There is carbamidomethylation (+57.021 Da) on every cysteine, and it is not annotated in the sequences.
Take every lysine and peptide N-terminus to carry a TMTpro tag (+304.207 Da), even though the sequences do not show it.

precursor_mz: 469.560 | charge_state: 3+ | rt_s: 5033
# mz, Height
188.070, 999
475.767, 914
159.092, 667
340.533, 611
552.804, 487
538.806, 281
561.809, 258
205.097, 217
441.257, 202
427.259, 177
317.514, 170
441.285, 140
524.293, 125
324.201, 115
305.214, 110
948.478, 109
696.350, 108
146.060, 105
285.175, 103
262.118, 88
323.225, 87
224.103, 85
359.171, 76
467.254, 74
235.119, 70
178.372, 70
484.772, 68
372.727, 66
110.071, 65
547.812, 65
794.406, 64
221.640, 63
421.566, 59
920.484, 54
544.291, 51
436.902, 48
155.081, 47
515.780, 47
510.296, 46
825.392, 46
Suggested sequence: WRPHS[+79.9663]PGW 0.99
Calculated mass: 1405.6617 Da | Cleavages seen: 6 of 7 | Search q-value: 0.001 | Species: Mus musculus | Peptide ends: one end was not made by the enzyme | Stretches of unproven order: W1-R2
Annotation: 475.77 [b(5)-98^2+], 159.09 [imm. W], 552.80 [b(7)-98^2+], 205.10 [y(1)], 441.26 [b(4)^2+], 524.29 [b(6)-98^2+], 324.20 [b(2)^2+], 305.21 [cleaved tag], 262.12 [y(2)], 359.17 [y(3)], 235.12 [int PH], 372.73 [b(3)^2+], 110.07 [imm. H], 436.90 [precursor-98^3+], 155.08 [int PG]

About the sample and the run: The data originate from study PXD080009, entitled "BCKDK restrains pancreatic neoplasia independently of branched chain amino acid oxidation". The sample was prepared from Mus musculus. Conditions of this sample: material: pancreas tissue; extract: phosphopeptide enrichment (Fe-NTA). Peptides were generated by digestion with trypsin. Fragmentation by HCD; spectra measured on Orbitrap Fusion Lumos.